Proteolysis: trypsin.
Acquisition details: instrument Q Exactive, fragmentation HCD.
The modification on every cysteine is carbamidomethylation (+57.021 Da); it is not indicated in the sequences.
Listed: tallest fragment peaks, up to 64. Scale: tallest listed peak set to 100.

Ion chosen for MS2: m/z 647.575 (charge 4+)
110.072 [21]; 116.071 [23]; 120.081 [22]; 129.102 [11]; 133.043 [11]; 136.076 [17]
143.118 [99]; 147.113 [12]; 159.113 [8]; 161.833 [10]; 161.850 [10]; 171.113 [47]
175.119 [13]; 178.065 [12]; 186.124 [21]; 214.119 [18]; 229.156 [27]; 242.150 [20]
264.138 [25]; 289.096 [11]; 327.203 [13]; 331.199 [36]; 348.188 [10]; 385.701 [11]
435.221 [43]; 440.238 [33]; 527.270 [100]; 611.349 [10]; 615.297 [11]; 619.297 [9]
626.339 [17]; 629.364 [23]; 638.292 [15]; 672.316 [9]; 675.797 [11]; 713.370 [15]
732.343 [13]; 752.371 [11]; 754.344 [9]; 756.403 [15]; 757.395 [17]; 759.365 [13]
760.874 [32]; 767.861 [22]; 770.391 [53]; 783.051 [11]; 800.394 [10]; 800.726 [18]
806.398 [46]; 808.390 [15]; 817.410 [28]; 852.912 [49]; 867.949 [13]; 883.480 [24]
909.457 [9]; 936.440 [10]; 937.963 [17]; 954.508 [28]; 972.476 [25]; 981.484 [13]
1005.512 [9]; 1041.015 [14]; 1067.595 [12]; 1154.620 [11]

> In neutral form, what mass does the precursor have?
2586.271 Da = 4 × (m/z − 1.00728).

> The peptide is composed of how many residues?
The peptide is 27 residues long.

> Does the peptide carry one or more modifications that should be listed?
Modifications to report: none.

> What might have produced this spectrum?
AVAAGHSCVTIGGDHSLALGSVSGHAR
Probability: 99%

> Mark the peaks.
{"H immonium": 110.072, "C(cam) immonium": 133.043, "a2": 143.118, "b2": 171.113, "y1": 175.119, "b3": 242.150, "y5^2+": 264.138, "y8^2+": 385.701, "y4": 440.238, "y5": 527.270, "y6": 626.339, "y7": 713.370, "y8": 770.391, "y25^3+": 806.398, "b17-H2O^2+": 808.390, "b18^2+": 852.912, "y18^2+": 867.949, "y9": 883.480, "b19^2+": 909.457, "b10-H2O": 936.440, "b20^2+": 937.963, "y10": 954.508, "b21-H2O^2+": 972.476, "b21^2+": 981.484, "y21^2+": 1041.015, "y11": 1067.595, "y12": 1154.620}